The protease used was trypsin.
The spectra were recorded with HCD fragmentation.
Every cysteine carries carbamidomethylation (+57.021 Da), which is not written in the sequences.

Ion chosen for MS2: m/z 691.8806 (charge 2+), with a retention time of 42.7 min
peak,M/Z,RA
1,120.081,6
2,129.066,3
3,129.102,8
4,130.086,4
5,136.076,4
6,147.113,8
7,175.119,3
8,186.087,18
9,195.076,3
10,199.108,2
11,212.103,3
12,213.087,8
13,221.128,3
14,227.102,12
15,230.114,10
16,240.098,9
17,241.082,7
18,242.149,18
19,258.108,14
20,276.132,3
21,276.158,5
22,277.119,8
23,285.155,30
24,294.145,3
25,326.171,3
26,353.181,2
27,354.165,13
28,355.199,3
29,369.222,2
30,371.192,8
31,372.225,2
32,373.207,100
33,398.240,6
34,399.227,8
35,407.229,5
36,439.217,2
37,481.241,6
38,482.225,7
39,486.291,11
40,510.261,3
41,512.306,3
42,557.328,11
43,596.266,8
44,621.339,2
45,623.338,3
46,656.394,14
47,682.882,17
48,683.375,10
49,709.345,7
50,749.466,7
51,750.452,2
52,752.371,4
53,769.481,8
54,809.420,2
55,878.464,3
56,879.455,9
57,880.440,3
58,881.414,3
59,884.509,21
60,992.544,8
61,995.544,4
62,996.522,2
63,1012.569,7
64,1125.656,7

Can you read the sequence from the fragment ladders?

Converting the precursor at m/z 691.8806 (2+) to neutral mass gives 1381.747 Da.

Reading the y ions from the C-terminus, with water plus a proton (19.018) as the start:
y1 147.113: +128.095 = K
y2 276.158: +129.045 = E
y3 373.207: +97.049 = P
y4 486.291: +113.084 = L/I
y5 557.328: +71.037 = A
y6 656.394: +99.066 = V
y7 769.481: +113.087 = L/I
y8 884.509: +115.028 = maybe D
y9 1012.569: +128.060 = Q
y10 1125.656: +113.087 = L/I
Difference between MH+ and the last y ion: 257.10 = perhaps A + W, or C(+57.02) + P, or E + Q (order unknown)

b series, N-terminal residue first, counted from a proton (1.007):
b2 258.108: +257.101 = perhaps A + W, or C(+57.02) + P, or E + Q (order unknown)
b3 371.192: +113.084 = L/I

Sequence with mass gaps: <257.101>LQ<115.028>LVALPEK. L = Leu or Ile.

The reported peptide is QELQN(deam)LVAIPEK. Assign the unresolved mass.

257.101 Da is QE, whose residues add up to 257.101.
115.028 Da is N(deam), whose residues add up to 115.027.
Whole peptide: calculated 1381.745 Da, measured 1381.747.

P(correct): 99%
Fragment matches: y3 = 373.207, y8 = 884.509, internal LQ = 242.149, y6 = 656.394, b2 = 258.108, b3-NH3 = 354.165, internal PE = 227.102, y5 = 557.328, y4 = 486.291, a2 = 230.114, b2-H2O = 240.098, b8-H2O = 879.455, b3 = 371.192, y1-H2O = 129.102, y1 = 147.113, y7 = 769.481, internal N(deam)LVA = 399.227, b9-H2O = 992.544, b5-H2O = 596.266, b6-H2O = 709.345, b2-NH3 = 241.082, b4-NH3 = 482.225, y10 = 1125.656, y9 = 1012.569, b4-H2O = 481.241, y2 = 276.158, y1-NH3 = 130.086, y9-NH3 = 995.544, y3-H2O = 355.199, b8-NH3 = 880.440, internal PE-CO = 199.108, b3-H2O = 353.181